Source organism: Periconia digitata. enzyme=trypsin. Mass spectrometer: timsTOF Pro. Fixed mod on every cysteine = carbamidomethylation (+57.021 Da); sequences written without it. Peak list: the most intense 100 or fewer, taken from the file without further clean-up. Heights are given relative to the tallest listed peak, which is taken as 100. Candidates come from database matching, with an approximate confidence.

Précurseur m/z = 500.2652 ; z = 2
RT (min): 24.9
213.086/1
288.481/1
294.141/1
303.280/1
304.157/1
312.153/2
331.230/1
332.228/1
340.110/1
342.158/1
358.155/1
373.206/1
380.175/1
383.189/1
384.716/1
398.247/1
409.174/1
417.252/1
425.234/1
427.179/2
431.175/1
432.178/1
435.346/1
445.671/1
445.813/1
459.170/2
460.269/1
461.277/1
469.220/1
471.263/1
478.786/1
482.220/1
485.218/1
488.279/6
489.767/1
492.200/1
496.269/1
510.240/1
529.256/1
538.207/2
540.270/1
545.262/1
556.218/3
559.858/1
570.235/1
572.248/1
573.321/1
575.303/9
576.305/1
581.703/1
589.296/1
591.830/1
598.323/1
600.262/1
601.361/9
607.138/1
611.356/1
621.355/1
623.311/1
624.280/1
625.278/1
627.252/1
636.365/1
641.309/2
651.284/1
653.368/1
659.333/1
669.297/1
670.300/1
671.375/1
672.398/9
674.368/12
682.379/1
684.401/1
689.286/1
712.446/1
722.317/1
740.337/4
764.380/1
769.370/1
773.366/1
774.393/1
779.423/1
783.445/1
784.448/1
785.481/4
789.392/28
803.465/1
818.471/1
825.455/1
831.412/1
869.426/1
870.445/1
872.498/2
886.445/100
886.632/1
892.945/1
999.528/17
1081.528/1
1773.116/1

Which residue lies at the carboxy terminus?
Lysine (K)

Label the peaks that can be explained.
y3 (331.230); y4 (460.269); y5 (575.303); y6 (674.368); y7 (789.392); y8 (886.445); b4 (425.234); b5 (540.270); b6 (669.297); y8-NH3 (869.426); b6-H2O (651.284); b7-H2O (764.380); a6 (641.309); parent (999.528); PD internal (213.086); PDV internal (312.153); DEL internal (358.155); PDVD internal (427.179); DVDE internal (459.170); PDVDE internal (556.218); y4 isotope (461.277); y5 isotope (576.305); b6 isotope (670.300)

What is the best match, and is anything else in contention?
IPDVDELAK 0.99

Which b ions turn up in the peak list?
b4, b5 and b6.

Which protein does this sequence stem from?
DUF292-domain-containing protein (PDIGIT_LOCUS8198, A0A9W4XRR2), residues 292 to 300.

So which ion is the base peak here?
m/z 886.445 is assigned as y8, that is, the last 8 residues (PDVDELAK), charge 1+.

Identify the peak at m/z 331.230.
What appears at m/z 331.230 is y3, namely the last 3 residues (LAK), charge 1+.